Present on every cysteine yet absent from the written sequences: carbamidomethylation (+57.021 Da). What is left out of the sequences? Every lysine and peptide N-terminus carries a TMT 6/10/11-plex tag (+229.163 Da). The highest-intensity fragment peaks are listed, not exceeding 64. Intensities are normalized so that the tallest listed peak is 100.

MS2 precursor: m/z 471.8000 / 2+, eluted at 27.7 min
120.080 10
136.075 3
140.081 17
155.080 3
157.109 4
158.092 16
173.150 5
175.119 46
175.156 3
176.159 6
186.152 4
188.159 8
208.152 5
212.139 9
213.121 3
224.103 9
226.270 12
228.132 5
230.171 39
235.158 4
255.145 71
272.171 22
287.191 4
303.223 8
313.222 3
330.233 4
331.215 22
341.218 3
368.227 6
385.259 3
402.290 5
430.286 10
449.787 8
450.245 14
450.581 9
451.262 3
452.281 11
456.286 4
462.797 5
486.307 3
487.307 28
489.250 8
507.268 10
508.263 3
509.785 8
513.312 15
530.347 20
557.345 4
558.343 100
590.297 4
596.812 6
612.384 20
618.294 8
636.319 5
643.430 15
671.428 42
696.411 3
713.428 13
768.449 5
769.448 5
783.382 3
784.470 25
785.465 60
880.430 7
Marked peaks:
y1: 175.119
y2: 272.171
y3: 385.259
y5: 513.312
y6: 612.384
b1: 331.215
b2: 430.286
b3: 487.307
b4: 558.343
b5: 671.428
y1-H2O: 157.109
y1-NH3: 158.092
y2-NH3: 255.145
y3-NH3: 368.227
a1: 303.223
a2: 402.290
a4: 530.347
a5: 643.430
parent-H2O^2: 462.797
int(VGA): 228.132
int(VGAL): 341.218
intact tag: 230.171
Suggested sequence: TVGALPR
Certainty: 99%
Competing matches: none in contention
Elemental formula: C39[13C]4H76N11[15N]O11 | Mass error: -0.7 ppm | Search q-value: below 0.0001 | Protein match: tRNA-splicing endonuclease subunit Sen34 (TSEN34, Q9BSV6) | Location: 32-38 | Order not shown by the fragments: none

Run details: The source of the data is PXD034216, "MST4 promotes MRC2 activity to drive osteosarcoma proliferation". Organism: Homo sapiens. Sample details: strain: SaOS-2; material: osteosarcoma cells; tmt mix: MST4 overexpression and empty vector control, three replicates each. The proteins underwent trypsin digestion. Setup: Orbitrap Fusion, HCD.